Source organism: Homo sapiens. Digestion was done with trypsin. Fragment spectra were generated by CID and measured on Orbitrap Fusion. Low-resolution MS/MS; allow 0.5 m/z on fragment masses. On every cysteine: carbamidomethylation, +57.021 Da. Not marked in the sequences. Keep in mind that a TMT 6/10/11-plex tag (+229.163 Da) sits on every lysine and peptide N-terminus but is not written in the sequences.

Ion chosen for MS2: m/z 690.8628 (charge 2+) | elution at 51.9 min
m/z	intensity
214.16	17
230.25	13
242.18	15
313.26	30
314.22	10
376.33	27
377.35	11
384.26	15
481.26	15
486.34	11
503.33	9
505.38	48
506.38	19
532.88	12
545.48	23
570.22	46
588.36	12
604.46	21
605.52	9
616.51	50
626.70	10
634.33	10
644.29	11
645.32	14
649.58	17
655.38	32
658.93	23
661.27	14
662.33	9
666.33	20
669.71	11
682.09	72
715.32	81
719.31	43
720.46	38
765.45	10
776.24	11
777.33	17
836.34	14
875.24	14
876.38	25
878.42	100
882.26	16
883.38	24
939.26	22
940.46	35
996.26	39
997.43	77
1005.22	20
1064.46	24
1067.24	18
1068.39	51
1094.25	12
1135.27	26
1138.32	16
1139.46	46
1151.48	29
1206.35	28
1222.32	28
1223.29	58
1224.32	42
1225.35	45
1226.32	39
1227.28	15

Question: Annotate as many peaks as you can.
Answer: 503.33 is y4 | 666.33 is y5 | 765.45 is y6 | 836.34 is y7 | 1094.25 is y10 | 715.32 is b6 | 878.42 is b7 | 1064.46 is b8 | 1206.35 is b10 | 682.09 is prec-H2O++

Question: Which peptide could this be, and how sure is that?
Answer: GGSNAVYWAAR, probability 99%

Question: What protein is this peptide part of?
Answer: Death-associated protein kinase 1 (DAPK1, P53355), residues 411 to 421.